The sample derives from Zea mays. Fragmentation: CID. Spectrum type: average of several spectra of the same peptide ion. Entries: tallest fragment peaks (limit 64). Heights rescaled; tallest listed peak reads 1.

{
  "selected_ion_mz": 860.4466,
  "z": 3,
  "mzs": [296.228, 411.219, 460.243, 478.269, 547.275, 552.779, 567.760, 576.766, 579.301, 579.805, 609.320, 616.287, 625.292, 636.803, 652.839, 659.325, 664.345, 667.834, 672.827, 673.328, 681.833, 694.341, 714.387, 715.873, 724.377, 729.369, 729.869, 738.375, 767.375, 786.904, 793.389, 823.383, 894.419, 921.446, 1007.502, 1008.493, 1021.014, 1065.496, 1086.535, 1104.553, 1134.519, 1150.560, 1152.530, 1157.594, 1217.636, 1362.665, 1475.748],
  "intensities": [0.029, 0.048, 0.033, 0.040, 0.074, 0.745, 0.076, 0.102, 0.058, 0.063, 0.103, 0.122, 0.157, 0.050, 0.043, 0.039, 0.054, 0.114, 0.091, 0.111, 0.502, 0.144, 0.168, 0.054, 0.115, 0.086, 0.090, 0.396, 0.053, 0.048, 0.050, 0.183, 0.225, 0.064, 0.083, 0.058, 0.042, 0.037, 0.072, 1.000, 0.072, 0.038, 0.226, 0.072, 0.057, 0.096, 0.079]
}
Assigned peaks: int PLAE = 411.219; y4 = 460.243; b5 = 478.269; y5 = 547.275; y10++ = 552.779; b11-H2O++ = 567.760; b11++ = 576.766; y11++ = 609.320; b12-H2O++ = 616.287; b12++ = 625.292; b6 = 664.345; b13-H2O++ = 672.827; b13-NH3++ = 673.328; b13++ = 681.833; y6 = 694.341; y13++ = 714.387; b14-H2O++ = 729.369; b14-NH3++ = 729.869; b14++ = 738.375; b15++ = 786.904; b7 = 793.389; y7 = 823.383; y8 = 894.419; b8 = 921.446; y9 = 1007.502; y9 isotope = 1008.493; b10 = 1065.496; y10-H2O = 1086.535; y10 = 1104.553; b11-H2O = 1134.519; b11 = 1152.530; y11 = 1217.636; b13 = 1362.665; b14 = 1475.748
Match: GAVHLWEQSGSPLIPLAEFSDVAR (prob. 99%)
Molecular formula: C117H179N31O35
Calculated monoisotopic mass: 2578.3180 Da
Share of listed intensity explained: 88%